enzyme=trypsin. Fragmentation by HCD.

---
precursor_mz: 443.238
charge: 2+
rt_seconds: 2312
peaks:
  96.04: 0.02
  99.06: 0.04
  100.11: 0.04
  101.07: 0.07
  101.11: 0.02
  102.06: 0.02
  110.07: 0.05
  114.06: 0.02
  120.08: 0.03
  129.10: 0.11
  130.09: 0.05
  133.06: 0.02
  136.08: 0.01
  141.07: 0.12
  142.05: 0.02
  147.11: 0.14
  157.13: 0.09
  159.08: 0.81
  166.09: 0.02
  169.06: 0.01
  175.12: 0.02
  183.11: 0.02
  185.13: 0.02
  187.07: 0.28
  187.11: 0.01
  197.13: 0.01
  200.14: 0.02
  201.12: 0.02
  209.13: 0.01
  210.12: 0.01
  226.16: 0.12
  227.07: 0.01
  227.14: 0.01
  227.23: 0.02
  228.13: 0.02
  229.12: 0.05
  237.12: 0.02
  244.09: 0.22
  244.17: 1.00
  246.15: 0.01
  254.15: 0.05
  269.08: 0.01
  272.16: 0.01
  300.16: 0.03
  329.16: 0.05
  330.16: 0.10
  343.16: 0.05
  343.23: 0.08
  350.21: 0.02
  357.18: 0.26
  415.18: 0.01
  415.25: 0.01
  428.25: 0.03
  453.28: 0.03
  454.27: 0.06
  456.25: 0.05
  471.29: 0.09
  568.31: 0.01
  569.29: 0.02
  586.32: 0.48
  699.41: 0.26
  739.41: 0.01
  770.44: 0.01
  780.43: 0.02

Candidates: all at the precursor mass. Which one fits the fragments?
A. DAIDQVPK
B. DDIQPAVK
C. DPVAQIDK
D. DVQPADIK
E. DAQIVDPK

Selected: A, DAIDQVPK.

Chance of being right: 0.99
Marked peaks:
147.11 → y1
244.17 → y2
343.23 → y3
471.29 → y4
586.32 → y5
699.41 → y6
350.21 → y6++
770.44 → y7
187.07 → b2
300.16 → b3
415.18 → b4
129.10 → y1-H2O
130.09 → y1-NH3
226.16 → y2-H2O
227.14 → y2-NH3
453.28 → y4-H2O
454.27 → y4-NH3
568.31 → y5-H2O
569.29 → y5-NH3
169.06 → b2-H2O
159.08 → a2
272.16 → a3
157.13 → internal-AI-CO
185.13 → internal-AI
197.13 → internal-VP
200.14 → internal-QV-CO
201.12 → internal-ID-CO
228.13 → internal-QV
229.12 → internal-ID
244.09 → internal-DQ
343.16 → internal-DQV
357.18 → internal-IDQ
456.25 → internal-IDQV
101.07 → Q immonium
101.11 → K immonium